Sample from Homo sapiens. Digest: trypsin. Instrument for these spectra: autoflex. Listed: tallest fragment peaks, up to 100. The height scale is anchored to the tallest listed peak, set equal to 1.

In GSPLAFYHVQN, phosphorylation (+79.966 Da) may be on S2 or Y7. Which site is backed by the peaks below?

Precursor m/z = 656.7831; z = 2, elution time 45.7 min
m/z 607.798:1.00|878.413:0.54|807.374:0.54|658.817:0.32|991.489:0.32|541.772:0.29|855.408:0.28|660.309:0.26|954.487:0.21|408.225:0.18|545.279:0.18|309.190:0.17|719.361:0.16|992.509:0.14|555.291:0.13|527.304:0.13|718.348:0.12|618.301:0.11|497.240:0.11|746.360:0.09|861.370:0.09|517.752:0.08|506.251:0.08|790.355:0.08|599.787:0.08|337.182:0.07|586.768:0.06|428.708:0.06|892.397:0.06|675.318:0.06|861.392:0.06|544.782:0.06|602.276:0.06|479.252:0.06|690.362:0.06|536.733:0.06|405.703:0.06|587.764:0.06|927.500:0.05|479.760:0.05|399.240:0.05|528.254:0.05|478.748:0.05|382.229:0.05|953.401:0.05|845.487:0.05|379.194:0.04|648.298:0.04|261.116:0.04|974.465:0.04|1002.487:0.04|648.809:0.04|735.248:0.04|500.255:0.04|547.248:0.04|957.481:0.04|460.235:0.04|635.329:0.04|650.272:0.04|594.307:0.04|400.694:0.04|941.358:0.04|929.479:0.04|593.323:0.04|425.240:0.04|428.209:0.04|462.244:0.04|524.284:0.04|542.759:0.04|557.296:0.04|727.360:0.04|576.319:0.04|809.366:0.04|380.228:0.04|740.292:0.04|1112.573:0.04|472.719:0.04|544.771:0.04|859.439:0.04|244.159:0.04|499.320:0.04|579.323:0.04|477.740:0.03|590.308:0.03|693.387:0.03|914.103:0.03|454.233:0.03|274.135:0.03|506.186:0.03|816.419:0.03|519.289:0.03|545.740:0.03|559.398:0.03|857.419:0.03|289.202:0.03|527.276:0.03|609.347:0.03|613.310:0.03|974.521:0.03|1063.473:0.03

The modification is placed on S2, which gives GS[+79.9663]PLAFYHVQN. It is S2, and not Y7, that fits y6 at 807.374, y7 at 878.413 and y8 at 991.489.

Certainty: 0.99
Annotation:
| m/z | ion |
|---|---|
| 261.116 | y2 +QN |
| 497.240 | y4 +HV |
| 660.309 | y5 +Y |
| 807.374 | y6 +F |
| 878.413 | y7 +A |
| 991.489 | y8 +L |
| 544.782 | y9²⁺ +P |
| 953.401 | b8 |
| 790.355 | y6-NH3 |
| 861.392 | y7-NH3 |
| 974.465 | y8-NH3 |
| 337.182 | b4-H3PO4 |
| 408.225 | b5-H3PO4 |
| 555.291 | b6-H3PO4 |
| 718.348 | b7-H3PO4 |
| 855.408 | b8-H3PO4 |
| 428.209 | b8-H3PO4²⁺ |
| 954.487 | b9-H3PO4 |
| 477.740 | b9-H3PO4²⁺ |
| 541.772 | b10-H3PO4²⁺ |
| 607.798 | parent-H3PO4²⁺ |
| 528.254 | internal YHVQ |